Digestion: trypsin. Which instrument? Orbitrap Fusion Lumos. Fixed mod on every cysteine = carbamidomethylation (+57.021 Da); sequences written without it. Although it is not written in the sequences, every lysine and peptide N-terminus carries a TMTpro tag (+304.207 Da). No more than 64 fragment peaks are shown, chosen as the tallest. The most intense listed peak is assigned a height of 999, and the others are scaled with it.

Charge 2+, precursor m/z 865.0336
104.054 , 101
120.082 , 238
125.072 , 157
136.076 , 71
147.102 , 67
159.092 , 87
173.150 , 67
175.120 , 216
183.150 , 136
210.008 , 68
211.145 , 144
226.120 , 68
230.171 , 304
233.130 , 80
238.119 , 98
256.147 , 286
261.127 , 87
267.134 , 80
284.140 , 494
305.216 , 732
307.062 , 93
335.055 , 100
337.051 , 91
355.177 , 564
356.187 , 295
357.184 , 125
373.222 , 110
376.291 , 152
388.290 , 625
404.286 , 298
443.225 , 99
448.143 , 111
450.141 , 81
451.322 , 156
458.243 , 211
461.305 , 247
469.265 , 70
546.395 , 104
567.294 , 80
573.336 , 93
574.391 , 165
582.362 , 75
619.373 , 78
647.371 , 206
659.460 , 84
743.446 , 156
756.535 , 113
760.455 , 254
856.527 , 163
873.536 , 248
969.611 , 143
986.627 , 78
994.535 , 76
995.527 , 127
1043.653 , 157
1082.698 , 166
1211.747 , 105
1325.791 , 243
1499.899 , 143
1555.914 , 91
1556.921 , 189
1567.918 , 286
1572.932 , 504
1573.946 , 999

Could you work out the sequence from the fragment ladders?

The neutral mass is 1728.053 Da for the 2+ precursor at m/z 865.0336.

y ladder as read from the C-terminus, with water plus a proton (19.018) as the base:
y1 175.120: +156.102 = R
y3 373.222: +198.102 = a gap that may be P + T (this step gives no order)
y5 573.336: +200.114 = a gap that may be L/I + S, or T + V (this step gives no order)
y7 743.446: +170.110 = a gap that may be A + V, or G + L/I (this step gives no order)
y8 856.527: +113.081 = L/I
y9 969.611: +113.084 = L/I
y10 1082.698: +113.087 = L/I
y11 1211.747: +129.049 = E
y12 1325.791: +114.044 = N
The last y ion falls 403.27 short of MH+, which corresponds to V with the terminal +304.21

b series from the N-terminal end, starting value H+ (1.007):
b1 404.286: +403.279 = V with the terminal +304.21
b3 647.371: +243.085 = a gap that may be D + Q, or E + N, or G + W (this step gives no order)
b4 760.455: +113.084 = L/I
b5 873.536: +113.081 = L/I
b6 986.627: +113.091 = L/I
b7 1043.653: +57.026 = G

The complement of y 573.336 lies 113.08 from b 1043.653: L/I

Reading, N- to C-terminus: VNELLLGL<gap 200.114><gap 198.102>R (unresolved stretches are given as masses). L stands for leucine or isoleucine, which have the same mass.

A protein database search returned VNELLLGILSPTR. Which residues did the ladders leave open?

Gap 200.114 -> LS (200.116)
Gap 198.102 -> PT (198.100)
The whole peptide comes to 1728.047 Da, against 1728.053 measured.

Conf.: very high, 99%
Peak labels: 175.120 y1, 305.216 intact tag, 373.222 y3, 376.291 a1, 404.286 b1, 443.225 y4-NH3, 573.336 y5, 619.373 a3, 647.371 b3, 743.446 y7, 760.455 b4, 856.527 y8, 873.536 b5, 969.611 y9, 986.627 b6, 1043.653 b7, 1082.698 y10, 1211.747 y11, 1325.791 y12